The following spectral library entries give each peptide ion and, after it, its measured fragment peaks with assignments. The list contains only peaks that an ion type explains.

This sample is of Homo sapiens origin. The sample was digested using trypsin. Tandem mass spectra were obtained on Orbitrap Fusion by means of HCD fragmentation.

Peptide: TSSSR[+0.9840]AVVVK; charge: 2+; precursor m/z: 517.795
129.1015 = 787 <y1-H2O>; 130.0855 = 279 <y1-NH3>; 147.1120 = 622 <y1>; 161.0914 = 999 <a2>; 171.0758 = 249 <b2-H2O>; 189.0862 = 847 <b2>; 246.1807 = 380 <y2>; 258.1079 = 192 <b3-H2O>;
345.2490 = 312 <y3>; 444.3175 = 173 <y4>; 515.3555 = 645 <y5>; 742.4458 = 162 <y7-NH3>; 759.4713 = 214 <y7>; 829.4786 = 318 <y8-NH3>; 846.5035 = 553 <y8>
Estimated confidence: probable

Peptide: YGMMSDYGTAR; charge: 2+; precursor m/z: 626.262
136.0750 = 999 <imm. Y>; 175.1183 = 210 <y1>; 193.0971 = 75 <a2>; 221.0912 = 255 <b2>; 352.1323 = 272 <b3>; 404.2229 = 85 <y4>; 567.2874 = 335 <y5>; 682.3184 = 139 <y6>;
769.3488 = 661 <y7>; 900.3885 = 411 <y8>; 1031.4323 = 167 <y9>; 1088.4502 = 278 <y10>
Estimated confidence: confident

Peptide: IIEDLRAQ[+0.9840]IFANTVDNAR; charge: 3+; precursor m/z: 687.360
120.0802 = 714 <imm. F>; 175.1180 = 469 <y1>; 199.1801 = 687 <a2>; 227.1752 = 262 <b2>; 360.2005 = 265 <y3>; 475.2233 = 286 <y4>; 574.2966 = 213 <y5>; 789.3917 = 443 <y7>;
795.4224 = 399 <y14++>; 860.4252 = 308 <y8>; 908.4538 = 219 <y16-H2O++>; 908.9512 = 321 <y16-NH3++>; 917.4641 = 999 <y16++>; 965.4958 = 239 <y17-NH3++>; 974.0031 = 253 <y17++>; 1053.5986 = 234 <b9>;
1200.6769 = 181 <b10>
Estimated confidence: probable